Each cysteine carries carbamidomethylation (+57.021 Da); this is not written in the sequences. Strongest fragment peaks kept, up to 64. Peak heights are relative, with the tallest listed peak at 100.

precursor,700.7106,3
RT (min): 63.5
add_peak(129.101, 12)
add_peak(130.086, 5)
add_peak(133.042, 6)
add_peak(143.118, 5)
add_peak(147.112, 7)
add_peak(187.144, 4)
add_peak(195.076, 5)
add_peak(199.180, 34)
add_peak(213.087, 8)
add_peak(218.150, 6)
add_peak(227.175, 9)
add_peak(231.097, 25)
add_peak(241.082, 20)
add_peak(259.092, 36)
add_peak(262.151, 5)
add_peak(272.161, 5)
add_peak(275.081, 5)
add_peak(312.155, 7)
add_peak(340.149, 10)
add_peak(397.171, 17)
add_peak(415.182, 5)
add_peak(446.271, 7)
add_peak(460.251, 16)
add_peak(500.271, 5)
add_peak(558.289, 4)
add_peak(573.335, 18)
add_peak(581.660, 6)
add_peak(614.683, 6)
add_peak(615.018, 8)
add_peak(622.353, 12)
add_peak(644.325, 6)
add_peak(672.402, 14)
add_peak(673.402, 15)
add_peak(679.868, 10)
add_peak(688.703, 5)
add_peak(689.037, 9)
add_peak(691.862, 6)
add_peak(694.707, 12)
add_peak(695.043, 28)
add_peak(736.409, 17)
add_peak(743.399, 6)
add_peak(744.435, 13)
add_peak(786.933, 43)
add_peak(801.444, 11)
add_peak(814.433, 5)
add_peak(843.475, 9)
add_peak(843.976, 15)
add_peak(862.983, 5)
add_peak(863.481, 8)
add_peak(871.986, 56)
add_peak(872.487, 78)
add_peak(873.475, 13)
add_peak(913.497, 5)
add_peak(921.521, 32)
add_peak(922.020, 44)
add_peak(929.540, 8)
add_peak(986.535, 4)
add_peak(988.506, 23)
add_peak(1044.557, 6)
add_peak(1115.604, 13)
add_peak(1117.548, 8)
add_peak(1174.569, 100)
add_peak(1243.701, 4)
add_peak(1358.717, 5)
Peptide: EEVGLTLDKADKEVLGNAAK
Chance of being right: 0.99
Mods: none | Theoretical neutral mass: 2099.1110 Da | Protein match: RuBisCO large subunit-binding protein subunit beta, chloroplastic (P08927) | Neutral mass: 2099.110 Da
Identified fragments:
add_peak(129.101, 12) y1-H2O+
add_peak(130.086, 5) y1-NH3+
add_peak(133.042, 6) n/a
add_peak(143.118, 5) n/a
add_peak(147.112, 7) y1+
add_peak(187.144, 4) n/a
add_peak(195.076, 5) n/a
add_peak(199.180, 34) n/a
add_peak(213.087, 8) n/a
add_peak(218.150, 6) y2+
add_peak(227.175, 9) n/a
add_peak(231.097, 25) a2+
add_peak(241.082, 20) b2-H2O+
add_peak(259.092, 36) b2+
add_peak(262.151, 5) n/a
add_peak(272.161, 5) y3-NH3+
add_peak(275.081, 5) n/a
add_peak(312.155, 7) n/a
add_peak(340.149, 10) b3-H2O+
add_peak(397.171, 17) b4-H2O+
add_peak(415.182, 5) b4+
add_peak(446.271, 7) n/a
add_peak(460.251, 16) y5+
add_peak(500.271, 5) n/a
add_peak(558.289, 4) n/a
add_peak(573.335, 18) y6+
add_peak(581.660, 6) y17+++
add_peak(614.683, 6) y18+++
add_peak(615.018, 8) y18+++ 13C
add_peak(622.353, 12) y12++
add_peak(644.325, 6) n/a
add_peak(672.402, 14) y7+
add_peak(673.402, 15) n/a
add_peak(679.868, 10) y13++
add_peak(688.703, 5) n/a
add_peak(689.037, 9) n/a
add_peak(691.862, 6) n/a
add_peak(694.707, 12) precursor-H2O+++
add_peak(695.043, 28) precursor-H2O+++ 13C
add_peak(736.409, 17) y14++
add_peak(743.399, 6) n/a
add_peak(744.435, 13) n/a
add_peak(786.933, 43) y15++
add_peak(801.444, 11) y8+
add_peak(814.433, 5) n/a
add_peak(843.475, 9) y16++
add_peak(843.976, 15) y16++ 13C
add_peak(862.983, 5) y17-H2O++
add_peak(863.481, 8) y17-H2O++ 13C
add_peak(871.986, 56) y17++
add_peak(872.487, 78) y17++ 13C
add_peak(873.475, 13) n/a
add_peak(913.497, 5) n/a
add_peak(921.521, 32) y18++
add_peak(922.020, 44) y18++ 13C
add_peak(929.540, 8) y9+
add_peak(986.535, 4) n/a
add_peak(988.506, 23) n/a
add_peak(1044.557, 6) n/a
add_peak(1115.604, 13) y11+
add_peak(1117.548, 8) n/a
add_peak(1174.569, 100) n/a
add_peak(1243.701, 4) y12+
add_peak(1358.717, 5) y13+

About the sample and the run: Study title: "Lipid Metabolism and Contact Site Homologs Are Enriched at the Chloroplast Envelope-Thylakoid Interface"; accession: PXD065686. This sample is of Lathyrus oleraceus origin. Conditions of this sample: material: chloroplast membrane fraction; extract: sucrose gradient membrane fraction, in-gel tryptic digest. The peptides come from proteins digested with trypsin. Source instrument: Orbitrap Eclipse.